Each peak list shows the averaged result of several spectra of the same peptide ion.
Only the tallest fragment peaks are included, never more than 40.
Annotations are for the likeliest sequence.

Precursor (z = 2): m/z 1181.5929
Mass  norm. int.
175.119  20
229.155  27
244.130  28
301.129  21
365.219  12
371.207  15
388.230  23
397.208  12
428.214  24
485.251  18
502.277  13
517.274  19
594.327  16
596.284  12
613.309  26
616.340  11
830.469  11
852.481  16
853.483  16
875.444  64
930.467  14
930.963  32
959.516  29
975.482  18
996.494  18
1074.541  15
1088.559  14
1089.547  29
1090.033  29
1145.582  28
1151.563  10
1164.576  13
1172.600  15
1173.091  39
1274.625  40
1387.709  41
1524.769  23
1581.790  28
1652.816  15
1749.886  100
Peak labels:
m/z 175.119: y1
m/z 301.129: internal WN
m/z 371.207: b3
m/z 388.230: y4
m/z 485.251: b4
m/z 517.274: y5
m/z 596.284: b5-NH3
m/z 613.309: b5
m/z 616.340: y6
m/z 830.469: y8
m/z 875.444: y17^2+
m/z 930.467: y18-H2O^2+
m/z 930.963: y18-NH3^2+
m/z 959.516: y9
m/z 975.482: b9
m/z 996.494: y19^2+
m/z 1074.541: y10
m/z 1088.559: b10
m/z 1145.582: y11
m/z 1172.600: precursor-H2O^2+
m/z 1173.091: precursor-NH3^2+
m/z 1274.625: y12
m/z 1387.709: y13
m/z 1524.769: y14
m/z 1581.790: y15
m/z 1652.816: y16
m/z 1749.886: y17
Proposed peptide: ALWNQPAGHLEADETLVEAAAR (0.99)
Calculated mass: 2361.1713 Da
Cleavages seen: 16 of 21
From protein: Phosphatase NudJ (nudJ, P0AEI6)
Residues the ladder does not order: A1-W3, T15-L16

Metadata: This sample is of Escherichia coli origin. Fragmentation used: HCD.